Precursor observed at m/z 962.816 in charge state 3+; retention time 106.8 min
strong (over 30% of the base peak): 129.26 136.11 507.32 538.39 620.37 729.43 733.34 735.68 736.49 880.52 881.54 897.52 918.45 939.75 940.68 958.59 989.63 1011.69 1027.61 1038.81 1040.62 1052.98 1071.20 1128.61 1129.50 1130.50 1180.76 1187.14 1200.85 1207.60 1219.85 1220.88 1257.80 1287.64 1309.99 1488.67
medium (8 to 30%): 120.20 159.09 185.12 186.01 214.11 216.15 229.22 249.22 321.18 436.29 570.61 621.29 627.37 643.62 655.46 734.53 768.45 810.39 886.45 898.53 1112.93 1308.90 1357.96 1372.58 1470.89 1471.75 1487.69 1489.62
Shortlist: {"ISKPNDIELFEIDDETFFIIADSSK": "99%"}
Mods: none | Share of listed intensity explained: 32% | Backbone bonds with an ion: 15 of 24 | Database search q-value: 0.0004 | Residues the ladder does not order: I1-P4, N5-D6, L9-I12, S23-K25
Annotated peaks: 880.52: y8, 620.37: y6, 733.34: y7, 1128.61: y10, 507.32: y5, 1027.61: y9, 881.54: y8 isotope, 897.52: b8, 1129.50: y10 isotope, 1257.80: y11, 627.37: a6, 436.29: y4, 621.29: y6 isotope, 214.11: b4 2+, 768.45: b7, 216.15: y2-H2O, 1487.69: y13, 321.18: y3, 120.20: imm F, 1372.58: y12, 655.46: b6

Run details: The sample under study is from Mus musculus. Experimental condition: strain: Swiss; material: brain synaptic membrane fraction; time: postnatal day 15. Digestion protease: trypsin. Precursors were fragmented using HCD; instrument: Orbitrap Fusion. MS2 resolution: low (0.5 m/z tolerance).